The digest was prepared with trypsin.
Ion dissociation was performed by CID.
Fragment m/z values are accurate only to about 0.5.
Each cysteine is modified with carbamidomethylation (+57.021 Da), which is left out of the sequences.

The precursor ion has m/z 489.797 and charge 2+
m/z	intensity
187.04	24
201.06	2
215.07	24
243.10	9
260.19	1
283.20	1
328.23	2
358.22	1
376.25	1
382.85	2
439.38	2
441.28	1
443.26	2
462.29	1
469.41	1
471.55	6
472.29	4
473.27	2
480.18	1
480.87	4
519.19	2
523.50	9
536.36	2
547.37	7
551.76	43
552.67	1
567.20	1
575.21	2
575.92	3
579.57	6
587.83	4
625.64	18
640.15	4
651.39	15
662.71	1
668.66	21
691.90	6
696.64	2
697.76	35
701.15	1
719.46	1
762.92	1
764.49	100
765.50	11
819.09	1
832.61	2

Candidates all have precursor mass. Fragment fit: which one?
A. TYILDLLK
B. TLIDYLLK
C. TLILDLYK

Option: B; peptide: TLIDYLLK. b and y ions that find a matching peak: 5 for A, 11 for B and 8 for C.

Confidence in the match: near certain
Explained peaks:
mz,ion
187.04,a2
215.07,b2
243.10,y2-17
260.19,y2
328.23,b3
439.38,y7^2
443.26,b4
480.87,parent-18^2
536.36,y4
651.39,y5
719.46,b6
764.49,y6
765.50,y6 iso1